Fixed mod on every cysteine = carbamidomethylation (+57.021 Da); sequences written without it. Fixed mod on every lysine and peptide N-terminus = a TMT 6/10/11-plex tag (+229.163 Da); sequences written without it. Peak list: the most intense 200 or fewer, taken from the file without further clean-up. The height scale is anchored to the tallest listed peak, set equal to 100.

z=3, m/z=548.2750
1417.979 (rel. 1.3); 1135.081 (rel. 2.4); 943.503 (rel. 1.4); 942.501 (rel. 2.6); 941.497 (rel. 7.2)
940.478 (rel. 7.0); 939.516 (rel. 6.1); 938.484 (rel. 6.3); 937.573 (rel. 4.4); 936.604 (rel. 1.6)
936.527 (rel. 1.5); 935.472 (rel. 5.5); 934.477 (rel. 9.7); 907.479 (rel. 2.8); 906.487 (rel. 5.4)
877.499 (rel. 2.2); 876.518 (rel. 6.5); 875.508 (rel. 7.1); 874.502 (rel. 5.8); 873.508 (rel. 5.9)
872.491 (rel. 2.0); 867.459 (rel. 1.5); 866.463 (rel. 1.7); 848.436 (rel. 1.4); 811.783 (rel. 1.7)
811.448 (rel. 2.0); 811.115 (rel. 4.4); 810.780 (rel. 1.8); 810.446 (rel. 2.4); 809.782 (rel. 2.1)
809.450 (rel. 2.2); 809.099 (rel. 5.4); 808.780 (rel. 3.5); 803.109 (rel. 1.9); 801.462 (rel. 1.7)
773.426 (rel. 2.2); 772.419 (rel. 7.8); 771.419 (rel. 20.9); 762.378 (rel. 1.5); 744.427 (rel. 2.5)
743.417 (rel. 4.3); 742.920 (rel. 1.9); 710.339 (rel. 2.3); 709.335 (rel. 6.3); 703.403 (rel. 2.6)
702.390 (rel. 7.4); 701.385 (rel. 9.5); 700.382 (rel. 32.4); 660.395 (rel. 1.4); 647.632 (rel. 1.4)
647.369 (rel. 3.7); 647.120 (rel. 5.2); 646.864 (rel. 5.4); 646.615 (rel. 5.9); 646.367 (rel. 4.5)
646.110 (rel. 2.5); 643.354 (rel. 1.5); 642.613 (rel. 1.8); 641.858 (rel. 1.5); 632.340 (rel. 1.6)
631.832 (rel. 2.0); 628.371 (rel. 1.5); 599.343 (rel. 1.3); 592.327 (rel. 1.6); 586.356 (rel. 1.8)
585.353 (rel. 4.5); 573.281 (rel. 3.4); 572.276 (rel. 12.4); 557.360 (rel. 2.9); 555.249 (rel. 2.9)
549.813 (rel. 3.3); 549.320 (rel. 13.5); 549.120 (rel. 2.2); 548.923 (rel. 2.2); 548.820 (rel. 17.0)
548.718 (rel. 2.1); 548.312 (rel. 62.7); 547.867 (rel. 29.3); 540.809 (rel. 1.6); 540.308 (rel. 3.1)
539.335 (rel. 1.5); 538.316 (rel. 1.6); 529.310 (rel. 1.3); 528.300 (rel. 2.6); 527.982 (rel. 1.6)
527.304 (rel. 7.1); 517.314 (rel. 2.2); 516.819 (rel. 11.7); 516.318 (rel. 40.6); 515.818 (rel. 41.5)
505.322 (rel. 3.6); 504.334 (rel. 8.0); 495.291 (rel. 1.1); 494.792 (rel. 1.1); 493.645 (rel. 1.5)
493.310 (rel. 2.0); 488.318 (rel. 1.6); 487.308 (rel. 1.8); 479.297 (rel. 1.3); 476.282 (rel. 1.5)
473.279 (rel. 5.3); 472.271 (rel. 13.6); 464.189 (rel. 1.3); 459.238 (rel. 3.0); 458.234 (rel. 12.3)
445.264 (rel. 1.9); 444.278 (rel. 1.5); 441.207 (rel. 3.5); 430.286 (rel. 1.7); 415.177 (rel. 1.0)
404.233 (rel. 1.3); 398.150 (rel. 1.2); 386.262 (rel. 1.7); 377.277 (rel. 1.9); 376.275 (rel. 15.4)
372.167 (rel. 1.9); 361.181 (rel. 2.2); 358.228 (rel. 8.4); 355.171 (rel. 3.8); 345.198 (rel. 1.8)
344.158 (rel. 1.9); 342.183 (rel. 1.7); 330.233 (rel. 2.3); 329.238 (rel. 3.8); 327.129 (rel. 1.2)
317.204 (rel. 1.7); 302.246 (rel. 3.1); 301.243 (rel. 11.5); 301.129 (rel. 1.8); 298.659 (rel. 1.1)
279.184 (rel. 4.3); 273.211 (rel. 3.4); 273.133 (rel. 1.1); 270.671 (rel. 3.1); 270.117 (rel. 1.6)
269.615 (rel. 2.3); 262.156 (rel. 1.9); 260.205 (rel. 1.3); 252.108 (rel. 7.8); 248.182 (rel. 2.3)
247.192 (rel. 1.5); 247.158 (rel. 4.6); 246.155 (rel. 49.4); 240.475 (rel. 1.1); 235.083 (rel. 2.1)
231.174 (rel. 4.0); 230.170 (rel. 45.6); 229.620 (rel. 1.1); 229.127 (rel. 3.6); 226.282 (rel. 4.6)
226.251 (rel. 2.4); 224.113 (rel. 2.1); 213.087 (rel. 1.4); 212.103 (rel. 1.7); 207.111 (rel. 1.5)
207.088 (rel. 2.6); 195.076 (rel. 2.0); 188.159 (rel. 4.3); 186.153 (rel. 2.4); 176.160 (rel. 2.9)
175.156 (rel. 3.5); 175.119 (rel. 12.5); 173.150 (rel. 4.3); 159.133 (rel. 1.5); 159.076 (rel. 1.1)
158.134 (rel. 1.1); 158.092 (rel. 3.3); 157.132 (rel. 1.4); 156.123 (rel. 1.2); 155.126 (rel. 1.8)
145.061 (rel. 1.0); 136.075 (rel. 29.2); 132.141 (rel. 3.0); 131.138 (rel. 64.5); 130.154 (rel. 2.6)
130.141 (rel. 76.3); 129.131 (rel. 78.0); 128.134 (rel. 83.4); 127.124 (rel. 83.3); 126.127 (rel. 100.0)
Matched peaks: 126.127 reporter, 127.124 reporter, 128.134 reporter, 129.131 reporter, 130.141 reporter, 131.138 reporter, 132.141 reporter iso1, 136.075 Y immonium, 158.092 y1-NH3, 175.119 y1, 212.103 int NP, 213.087 int PD, 224.113 int HN-CO, 229.127 y2-NH3, 229.620 y4²⁺, 230.170 tag ion, 231.174 tag ion iso1, 246.155 y2, 247.158 y2 iso1, 252.108 int HN, 273.133 int YH-CO, 301.129 int YH, 327.129 int NPD, 330.233 a1, 344.158 y3-NH3, 355.171 y6²⁺, 358.228 b1, 361.181 y3, 372.167 int AYH, 441.207 y4-NH3, 444.278 a2, 458.234 y4, 459.238 y4 iso1, 464.189 int HNPD, 472.271 b2, 555.249 y5-NH3, 557.360 a3, 572.276 y5, 573.281 y5 iso1, 585.353 b3, 586.356 b3 iso1, 700.382 b4, 701.385 b4 iso1, 702.390 b4 iso2, 709.335 y6, 710.339 y6 iso1, 743.417 a5, 744.427 a5 iso1, 771.419 b5, 772.419 b5 iso1, 773.426 b5 iso2, 906.487 a6, 934.477 b6, 935.472 b6 iso1
Peptide: QNIDAYHNPDAR (99%)
Modified residues: only the fixed ones; Calculated mass: 1641.8062 Da; Explained intensity: 61%; Cleavages seen: 11 of 11; Source protein: Centrosome and spindle pole-associated protein 1 (CSPP1, Q1MSJ5); Measured neutral mass: 1641.803 Da

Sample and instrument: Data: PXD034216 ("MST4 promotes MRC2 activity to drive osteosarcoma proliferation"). Sample origin: Homo sapiens. Conditions of this sample: strain: SaOS-2; material: osteosarcoma cells; tmt mix: MST4 overexpression and empty vector control, three replicates each. The digest was prepared with trypsin. Peptides were fragmented with HCD and the spectra were recorded on Orbitrap Fusion.